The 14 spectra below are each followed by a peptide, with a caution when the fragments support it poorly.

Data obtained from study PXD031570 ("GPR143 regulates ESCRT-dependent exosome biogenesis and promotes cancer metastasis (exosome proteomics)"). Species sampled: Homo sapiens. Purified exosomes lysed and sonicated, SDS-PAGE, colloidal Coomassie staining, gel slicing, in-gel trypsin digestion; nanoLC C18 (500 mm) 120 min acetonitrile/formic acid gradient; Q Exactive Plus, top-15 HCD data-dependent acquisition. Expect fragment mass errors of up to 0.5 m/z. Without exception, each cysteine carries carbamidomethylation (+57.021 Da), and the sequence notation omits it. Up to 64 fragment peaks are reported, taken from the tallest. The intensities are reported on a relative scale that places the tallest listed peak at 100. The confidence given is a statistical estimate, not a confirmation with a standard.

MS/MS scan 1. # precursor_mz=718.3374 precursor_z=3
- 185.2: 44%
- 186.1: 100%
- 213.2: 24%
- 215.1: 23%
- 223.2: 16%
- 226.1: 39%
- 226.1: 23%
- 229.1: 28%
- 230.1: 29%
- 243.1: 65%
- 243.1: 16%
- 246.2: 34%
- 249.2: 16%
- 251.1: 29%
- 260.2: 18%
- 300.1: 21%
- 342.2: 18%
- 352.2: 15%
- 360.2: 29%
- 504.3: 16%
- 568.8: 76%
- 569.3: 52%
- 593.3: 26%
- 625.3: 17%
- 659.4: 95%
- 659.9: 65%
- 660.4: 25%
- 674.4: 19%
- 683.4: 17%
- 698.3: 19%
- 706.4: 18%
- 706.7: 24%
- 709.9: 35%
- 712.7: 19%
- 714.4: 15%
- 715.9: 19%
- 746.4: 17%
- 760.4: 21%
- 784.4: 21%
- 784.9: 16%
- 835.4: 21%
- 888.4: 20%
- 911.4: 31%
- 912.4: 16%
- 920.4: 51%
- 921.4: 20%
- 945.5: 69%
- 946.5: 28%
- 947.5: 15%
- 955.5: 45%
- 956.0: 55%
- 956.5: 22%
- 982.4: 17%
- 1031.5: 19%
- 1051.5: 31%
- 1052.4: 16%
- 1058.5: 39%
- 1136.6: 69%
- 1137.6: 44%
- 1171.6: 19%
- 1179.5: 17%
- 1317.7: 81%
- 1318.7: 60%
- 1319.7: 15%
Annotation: -
Rank 1: no confident match

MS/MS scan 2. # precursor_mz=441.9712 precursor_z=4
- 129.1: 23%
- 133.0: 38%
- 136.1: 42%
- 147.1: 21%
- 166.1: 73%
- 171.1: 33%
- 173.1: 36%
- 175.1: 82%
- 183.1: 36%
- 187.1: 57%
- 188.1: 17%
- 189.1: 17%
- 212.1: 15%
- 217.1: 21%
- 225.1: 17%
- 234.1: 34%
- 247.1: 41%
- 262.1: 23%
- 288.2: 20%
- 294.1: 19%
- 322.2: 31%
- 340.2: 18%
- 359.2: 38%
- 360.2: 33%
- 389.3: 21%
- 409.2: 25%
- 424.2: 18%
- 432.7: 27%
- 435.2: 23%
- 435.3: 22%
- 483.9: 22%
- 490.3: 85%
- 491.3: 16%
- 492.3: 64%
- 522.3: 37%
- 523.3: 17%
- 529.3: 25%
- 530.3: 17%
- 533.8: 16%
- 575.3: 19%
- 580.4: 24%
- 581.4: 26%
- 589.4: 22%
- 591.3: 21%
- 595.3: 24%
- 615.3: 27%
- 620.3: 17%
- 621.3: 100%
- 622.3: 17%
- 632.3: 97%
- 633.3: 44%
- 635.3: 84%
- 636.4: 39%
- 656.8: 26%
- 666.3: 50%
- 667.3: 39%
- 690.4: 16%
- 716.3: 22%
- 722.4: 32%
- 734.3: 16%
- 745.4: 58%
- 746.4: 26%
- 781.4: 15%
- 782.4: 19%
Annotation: {"immonium Y": 136.1, "y1": 175.1, "b4": 522.3, "b4 isotope": 523.3, "b9++": 581.4, "y6": 716.3, "b6": 782.4}
Rank 1: MYLNFLVS[+79.9663]LGNKER with an M+1 precursor
Confidence: 35%
Next best: DY[+79.9663]YIPNDKKILFR, probability 5%

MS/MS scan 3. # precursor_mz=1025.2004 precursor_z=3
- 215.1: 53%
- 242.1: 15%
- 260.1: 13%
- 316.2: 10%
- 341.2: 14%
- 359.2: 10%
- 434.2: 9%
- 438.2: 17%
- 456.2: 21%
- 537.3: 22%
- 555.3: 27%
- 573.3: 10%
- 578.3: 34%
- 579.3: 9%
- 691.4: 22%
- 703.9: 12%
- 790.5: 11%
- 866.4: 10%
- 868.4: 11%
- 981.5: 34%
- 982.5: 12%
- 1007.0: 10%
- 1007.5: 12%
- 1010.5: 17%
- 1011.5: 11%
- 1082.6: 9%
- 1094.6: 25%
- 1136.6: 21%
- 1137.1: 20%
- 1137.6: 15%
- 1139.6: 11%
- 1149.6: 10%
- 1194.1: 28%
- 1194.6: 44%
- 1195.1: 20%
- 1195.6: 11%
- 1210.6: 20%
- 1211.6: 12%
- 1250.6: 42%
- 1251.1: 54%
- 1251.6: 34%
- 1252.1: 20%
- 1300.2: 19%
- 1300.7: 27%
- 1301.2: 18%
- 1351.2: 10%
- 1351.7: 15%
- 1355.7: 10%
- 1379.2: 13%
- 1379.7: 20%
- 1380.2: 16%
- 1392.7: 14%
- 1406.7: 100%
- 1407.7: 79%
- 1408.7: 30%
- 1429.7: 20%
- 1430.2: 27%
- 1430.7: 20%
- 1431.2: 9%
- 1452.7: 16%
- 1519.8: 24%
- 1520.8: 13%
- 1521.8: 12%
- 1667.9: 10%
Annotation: -
Rank 1: unassigned

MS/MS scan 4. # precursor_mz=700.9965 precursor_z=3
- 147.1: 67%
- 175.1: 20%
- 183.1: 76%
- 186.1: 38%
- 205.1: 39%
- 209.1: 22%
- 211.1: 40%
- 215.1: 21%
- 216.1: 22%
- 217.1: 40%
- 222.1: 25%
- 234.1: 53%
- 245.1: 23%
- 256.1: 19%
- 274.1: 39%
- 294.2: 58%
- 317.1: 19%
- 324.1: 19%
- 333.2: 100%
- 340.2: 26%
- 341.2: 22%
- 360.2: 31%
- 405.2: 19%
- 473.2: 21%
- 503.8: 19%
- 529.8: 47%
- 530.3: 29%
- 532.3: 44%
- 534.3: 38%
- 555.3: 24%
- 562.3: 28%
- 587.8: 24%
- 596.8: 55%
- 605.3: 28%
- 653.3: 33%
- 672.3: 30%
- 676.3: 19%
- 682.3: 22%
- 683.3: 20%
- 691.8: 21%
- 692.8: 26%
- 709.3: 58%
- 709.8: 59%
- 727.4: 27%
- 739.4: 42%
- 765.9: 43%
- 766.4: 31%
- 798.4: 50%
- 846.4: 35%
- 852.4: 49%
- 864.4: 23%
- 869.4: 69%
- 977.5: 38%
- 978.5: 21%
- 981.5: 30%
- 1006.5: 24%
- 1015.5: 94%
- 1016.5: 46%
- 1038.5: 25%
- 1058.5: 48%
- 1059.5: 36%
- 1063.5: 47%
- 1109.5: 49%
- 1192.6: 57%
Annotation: -
Rank 1: no confident match

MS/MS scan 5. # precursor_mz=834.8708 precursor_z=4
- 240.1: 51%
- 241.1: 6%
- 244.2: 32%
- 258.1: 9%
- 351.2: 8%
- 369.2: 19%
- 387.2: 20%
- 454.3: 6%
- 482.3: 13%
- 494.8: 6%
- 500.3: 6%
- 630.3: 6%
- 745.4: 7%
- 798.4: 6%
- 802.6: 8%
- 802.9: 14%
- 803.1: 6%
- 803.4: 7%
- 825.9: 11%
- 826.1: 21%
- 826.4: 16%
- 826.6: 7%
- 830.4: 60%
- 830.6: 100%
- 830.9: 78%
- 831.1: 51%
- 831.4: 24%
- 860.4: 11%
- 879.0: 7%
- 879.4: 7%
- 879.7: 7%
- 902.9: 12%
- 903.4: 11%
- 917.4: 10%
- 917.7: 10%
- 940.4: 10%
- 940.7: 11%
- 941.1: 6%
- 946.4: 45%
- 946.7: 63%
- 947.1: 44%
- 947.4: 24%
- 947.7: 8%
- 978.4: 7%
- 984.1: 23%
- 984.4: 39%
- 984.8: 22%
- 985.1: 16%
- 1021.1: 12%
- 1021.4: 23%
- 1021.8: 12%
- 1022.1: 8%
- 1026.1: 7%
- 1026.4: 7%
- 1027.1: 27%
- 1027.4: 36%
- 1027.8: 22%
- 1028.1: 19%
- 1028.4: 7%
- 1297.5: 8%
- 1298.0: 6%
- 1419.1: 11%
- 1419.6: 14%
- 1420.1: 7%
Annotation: -
Rank 1: no reliable match

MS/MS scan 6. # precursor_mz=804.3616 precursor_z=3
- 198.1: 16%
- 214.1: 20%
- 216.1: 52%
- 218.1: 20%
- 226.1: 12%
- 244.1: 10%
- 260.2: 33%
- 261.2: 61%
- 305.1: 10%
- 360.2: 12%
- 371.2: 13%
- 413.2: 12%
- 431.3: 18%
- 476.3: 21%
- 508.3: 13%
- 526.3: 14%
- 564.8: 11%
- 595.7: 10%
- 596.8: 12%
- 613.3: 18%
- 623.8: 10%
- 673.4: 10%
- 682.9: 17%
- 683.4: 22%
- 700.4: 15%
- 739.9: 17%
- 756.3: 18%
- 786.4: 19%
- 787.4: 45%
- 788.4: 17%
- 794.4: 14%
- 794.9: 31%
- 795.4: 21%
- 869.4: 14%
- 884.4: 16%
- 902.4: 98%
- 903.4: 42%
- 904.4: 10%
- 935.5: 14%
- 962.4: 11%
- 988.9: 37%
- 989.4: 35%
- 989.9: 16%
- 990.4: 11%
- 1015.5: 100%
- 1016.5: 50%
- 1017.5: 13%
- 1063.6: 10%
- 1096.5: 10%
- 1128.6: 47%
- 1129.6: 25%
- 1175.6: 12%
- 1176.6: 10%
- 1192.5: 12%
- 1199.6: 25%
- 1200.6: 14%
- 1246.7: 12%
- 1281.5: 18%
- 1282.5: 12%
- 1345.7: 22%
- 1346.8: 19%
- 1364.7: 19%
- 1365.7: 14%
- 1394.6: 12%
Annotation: -
Rank 1: unidentified

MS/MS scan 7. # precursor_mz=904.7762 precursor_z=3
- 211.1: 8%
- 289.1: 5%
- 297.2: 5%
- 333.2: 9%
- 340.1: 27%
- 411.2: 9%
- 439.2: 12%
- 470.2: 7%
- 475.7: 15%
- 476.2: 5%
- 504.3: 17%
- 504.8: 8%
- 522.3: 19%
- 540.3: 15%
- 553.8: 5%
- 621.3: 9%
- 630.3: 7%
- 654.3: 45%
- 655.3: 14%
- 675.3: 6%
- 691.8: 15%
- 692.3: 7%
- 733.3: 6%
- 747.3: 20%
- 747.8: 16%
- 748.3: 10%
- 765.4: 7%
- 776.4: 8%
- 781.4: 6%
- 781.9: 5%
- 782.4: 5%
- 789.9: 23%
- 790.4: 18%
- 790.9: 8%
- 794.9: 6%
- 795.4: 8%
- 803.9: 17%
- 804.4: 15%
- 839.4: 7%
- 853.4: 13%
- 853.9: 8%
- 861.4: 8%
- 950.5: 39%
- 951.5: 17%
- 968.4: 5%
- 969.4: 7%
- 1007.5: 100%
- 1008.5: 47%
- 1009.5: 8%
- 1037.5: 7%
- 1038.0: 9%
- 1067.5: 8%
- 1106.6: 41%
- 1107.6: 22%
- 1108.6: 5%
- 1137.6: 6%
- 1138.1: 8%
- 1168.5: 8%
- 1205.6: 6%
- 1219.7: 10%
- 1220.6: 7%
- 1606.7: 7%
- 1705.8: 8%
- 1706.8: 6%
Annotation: -
Rank 1: not identified

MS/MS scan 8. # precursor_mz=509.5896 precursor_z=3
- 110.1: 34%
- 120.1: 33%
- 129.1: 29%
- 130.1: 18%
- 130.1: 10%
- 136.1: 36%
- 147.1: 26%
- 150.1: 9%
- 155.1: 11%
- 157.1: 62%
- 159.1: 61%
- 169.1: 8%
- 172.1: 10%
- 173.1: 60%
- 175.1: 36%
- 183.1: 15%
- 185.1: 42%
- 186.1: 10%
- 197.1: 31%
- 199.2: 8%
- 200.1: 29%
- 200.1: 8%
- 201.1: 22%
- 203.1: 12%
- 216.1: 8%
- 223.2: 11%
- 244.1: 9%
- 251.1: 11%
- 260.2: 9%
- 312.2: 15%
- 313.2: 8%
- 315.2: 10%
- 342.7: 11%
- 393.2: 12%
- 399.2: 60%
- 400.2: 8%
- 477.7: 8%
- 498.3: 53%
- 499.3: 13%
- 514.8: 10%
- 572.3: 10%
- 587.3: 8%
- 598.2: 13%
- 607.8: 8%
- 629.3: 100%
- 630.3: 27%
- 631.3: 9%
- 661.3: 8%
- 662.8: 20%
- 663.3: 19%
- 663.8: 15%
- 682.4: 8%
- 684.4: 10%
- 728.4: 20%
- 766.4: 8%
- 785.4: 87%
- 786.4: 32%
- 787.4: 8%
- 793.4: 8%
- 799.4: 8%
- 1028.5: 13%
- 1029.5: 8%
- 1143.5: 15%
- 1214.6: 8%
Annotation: {"y1-H2O": 129.1, "y1": 147.1, "y3++": 159.1, "a2": 173.1, "b2-H2O": 183.1, "y2": 260.2, "y10++": 514.8, "b6-H3PO4": 587.3, "b8-H3PO4": 799.4, "y10": 1028.5, "y10 isotope": 1029.5}
Rank 1: EAS[+79.9663]MEGIVTIVGLK
Confidence: 85%
Next best: EASMEGIVT[+79.9663]IVGLK, probability 15%
Monoisotopic mass: 1525.7463 Da | Protein match: Neural cell adhesion molecule 1 (NCAM1, P13591)

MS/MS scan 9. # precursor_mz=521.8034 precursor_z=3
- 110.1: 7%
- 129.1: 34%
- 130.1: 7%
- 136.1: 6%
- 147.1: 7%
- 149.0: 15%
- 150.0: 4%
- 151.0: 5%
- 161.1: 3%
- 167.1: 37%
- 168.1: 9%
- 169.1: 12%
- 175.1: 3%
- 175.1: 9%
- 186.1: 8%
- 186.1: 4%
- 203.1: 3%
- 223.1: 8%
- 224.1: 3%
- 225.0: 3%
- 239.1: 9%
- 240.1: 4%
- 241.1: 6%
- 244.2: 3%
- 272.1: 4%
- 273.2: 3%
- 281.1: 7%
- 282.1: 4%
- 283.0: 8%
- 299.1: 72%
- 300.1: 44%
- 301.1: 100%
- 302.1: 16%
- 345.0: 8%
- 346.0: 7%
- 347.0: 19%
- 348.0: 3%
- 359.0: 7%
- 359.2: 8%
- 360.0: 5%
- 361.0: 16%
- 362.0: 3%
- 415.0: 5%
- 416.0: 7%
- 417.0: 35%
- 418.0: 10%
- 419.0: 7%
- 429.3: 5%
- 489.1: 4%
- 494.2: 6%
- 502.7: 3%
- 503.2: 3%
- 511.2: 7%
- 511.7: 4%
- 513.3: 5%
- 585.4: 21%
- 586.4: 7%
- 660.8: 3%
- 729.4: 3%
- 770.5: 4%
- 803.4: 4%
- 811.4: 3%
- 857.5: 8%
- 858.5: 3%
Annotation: -
Rank 1: none found

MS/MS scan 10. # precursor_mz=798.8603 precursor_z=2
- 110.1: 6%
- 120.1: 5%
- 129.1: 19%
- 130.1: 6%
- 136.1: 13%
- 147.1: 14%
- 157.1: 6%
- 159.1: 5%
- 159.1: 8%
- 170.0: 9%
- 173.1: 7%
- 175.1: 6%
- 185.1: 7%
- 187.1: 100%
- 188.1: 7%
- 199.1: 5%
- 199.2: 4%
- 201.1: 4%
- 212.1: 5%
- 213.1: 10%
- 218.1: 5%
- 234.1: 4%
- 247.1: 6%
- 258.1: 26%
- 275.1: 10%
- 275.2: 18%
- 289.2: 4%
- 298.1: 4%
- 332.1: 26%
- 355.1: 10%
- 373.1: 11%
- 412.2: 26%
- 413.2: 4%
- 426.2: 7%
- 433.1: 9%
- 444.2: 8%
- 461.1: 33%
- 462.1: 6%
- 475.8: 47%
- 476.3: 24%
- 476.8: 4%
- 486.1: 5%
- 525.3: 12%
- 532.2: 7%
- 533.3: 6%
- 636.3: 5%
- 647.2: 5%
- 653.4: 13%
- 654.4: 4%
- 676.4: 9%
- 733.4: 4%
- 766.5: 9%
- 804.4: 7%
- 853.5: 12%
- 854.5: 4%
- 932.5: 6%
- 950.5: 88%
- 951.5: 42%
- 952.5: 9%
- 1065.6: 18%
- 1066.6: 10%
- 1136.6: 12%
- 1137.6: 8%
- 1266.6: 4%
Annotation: {"immonium F": 120.1, "y1-H2O": 129.1, "y1": 147.1, "y2-NH3": 258.1, "y2": 275.2, "y3": 332.1, "y4-NH3": 444.2, "y4": 461.1, "y4 isotope": 462.1, "b4": 476.3, "y5": 532.2, "b6": 804.4, "b7-H3PO4": 853.5, "b7-H3PO4 isotope": 854.5, "b8": 1065.6, "b8 isotope": 1066.6, "b9": 1136.6, "b9 isotope": 1137.6}
Rank 1: IM[+15.9949]QST[+79.9663]FFNAEGKK
Confidence: 80%
Next best: IM[+15.9949]QS[+79.9663]TFFNAEGKK, probability 15%

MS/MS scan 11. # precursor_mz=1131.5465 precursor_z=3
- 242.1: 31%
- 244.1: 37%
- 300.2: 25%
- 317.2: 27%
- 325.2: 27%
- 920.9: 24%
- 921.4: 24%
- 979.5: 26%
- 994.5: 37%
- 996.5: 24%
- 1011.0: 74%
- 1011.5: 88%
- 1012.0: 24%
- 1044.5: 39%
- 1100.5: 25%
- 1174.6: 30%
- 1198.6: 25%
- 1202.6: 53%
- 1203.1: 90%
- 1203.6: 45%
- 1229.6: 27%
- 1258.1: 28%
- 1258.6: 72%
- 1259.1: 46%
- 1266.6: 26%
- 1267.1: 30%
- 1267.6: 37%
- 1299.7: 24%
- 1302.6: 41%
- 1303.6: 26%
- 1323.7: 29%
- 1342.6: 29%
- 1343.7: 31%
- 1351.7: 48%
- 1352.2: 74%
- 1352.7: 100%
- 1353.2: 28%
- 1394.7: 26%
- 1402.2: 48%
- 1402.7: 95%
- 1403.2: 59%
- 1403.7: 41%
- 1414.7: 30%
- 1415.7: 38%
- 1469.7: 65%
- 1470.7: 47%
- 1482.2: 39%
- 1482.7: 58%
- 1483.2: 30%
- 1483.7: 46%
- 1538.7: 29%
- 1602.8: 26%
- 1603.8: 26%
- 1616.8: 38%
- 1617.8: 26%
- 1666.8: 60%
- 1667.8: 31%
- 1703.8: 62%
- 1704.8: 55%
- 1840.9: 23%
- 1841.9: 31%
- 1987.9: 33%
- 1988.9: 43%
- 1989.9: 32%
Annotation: -
Rank 1: no peptide assigned

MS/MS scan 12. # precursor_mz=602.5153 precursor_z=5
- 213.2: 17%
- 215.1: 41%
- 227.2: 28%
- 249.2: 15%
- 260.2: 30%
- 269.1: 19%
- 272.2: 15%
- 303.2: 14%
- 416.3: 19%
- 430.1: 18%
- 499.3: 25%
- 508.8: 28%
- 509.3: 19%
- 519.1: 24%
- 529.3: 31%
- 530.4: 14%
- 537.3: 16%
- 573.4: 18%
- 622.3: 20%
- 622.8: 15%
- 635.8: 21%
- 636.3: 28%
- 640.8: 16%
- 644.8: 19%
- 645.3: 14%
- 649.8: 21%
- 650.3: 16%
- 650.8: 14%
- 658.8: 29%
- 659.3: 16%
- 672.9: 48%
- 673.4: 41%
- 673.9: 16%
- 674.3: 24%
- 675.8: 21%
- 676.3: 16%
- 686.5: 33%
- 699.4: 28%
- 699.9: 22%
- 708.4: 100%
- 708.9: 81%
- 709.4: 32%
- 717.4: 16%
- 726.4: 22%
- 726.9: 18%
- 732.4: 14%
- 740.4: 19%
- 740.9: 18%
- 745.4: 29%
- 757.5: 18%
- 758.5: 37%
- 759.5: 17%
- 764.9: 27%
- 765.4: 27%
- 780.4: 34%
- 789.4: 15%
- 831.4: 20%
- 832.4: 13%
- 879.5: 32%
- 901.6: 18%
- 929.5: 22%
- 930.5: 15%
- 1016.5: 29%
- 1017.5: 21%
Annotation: -
Rank 1: no reliable match

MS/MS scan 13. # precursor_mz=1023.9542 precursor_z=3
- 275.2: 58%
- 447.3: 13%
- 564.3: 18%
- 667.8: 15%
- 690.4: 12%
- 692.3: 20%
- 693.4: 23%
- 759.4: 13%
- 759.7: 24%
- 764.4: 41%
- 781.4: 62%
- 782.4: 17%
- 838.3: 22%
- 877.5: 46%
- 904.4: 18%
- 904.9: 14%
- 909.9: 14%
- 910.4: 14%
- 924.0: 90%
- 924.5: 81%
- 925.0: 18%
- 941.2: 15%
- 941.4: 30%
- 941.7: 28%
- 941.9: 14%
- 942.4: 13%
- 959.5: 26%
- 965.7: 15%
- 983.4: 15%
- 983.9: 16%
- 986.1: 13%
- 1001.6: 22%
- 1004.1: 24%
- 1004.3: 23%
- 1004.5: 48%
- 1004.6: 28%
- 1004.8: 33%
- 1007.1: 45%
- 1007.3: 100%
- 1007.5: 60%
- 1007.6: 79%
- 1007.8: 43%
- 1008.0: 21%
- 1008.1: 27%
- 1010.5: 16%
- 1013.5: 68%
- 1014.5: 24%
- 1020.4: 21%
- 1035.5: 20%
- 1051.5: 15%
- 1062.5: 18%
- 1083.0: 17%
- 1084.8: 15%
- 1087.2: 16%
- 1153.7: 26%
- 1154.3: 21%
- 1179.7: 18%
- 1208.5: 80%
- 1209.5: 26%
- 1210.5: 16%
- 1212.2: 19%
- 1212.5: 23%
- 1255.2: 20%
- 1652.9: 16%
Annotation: -
Rank 1: not identified

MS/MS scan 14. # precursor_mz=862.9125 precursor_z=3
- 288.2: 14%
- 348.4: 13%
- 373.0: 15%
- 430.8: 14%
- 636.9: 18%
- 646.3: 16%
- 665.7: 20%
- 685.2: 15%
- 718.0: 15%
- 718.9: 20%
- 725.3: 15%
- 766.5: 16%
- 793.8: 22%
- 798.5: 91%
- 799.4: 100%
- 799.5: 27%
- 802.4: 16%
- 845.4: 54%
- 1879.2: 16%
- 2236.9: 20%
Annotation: -
Rank 1: none found